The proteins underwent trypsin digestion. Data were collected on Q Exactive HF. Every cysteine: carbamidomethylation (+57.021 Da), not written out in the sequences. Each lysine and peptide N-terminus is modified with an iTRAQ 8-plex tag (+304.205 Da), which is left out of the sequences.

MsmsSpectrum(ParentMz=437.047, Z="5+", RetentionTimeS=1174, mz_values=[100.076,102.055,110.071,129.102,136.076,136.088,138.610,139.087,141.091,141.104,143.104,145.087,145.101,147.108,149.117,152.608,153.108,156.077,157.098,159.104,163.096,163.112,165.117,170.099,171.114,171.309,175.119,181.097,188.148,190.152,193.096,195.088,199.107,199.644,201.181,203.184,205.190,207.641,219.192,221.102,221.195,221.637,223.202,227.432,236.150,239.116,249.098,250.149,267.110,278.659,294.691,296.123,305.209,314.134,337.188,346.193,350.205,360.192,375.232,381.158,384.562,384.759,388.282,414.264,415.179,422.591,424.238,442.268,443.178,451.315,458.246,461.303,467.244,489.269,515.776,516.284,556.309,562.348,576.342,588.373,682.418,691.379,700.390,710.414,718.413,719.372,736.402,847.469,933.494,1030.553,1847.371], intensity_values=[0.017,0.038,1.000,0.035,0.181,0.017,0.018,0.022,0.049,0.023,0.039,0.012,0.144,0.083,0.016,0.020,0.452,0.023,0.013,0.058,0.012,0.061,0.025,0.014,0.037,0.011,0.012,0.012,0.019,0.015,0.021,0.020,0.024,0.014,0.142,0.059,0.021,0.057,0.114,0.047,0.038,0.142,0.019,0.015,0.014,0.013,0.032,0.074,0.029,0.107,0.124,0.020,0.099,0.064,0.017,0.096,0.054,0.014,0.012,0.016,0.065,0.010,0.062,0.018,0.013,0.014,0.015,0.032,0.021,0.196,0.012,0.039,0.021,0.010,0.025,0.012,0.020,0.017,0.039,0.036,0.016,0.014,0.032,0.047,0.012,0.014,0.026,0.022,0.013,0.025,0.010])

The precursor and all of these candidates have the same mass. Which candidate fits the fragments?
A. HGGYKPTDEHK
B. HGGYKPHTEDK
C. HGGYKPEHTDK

The peptide is HGGYKPTDEHK (A). Compare the matched b and y ions: 16 for A, 14 for B and 14 for C.

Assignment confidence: confident, 99%
Interpreted peaks: 102.06 imm. E | 110.07 imm. H | 136.08 imm. Y | 171.11 int PT-CO | 181.10 int PT-H2O | 199.11 int PT | 221.64 b1^2 | 250.15 b2^2 | 278.66 b3^2 | 294.69 y2^2 | 296.12 int PTD-H2O | 305.21 cleaved tag | 314.13 int PTD | 350.21 y3-H2O^2 | 360.19 b4^2 | 384.56 b5^3 | 442.27 b1 | 443.18 int PTDE | 451.32 y1 | 458.25 y5-H2O^2 | 467.24 y5^2 | 515.78 y6^2 | 556.31 b3 | 576.34 b5^2 | 588.37 y2 | 691.38 a4 | 700.39 y3-NH3 | 710.41 int GGYK | 719.37 b4 | 933.49 y5 | 1030.55 y6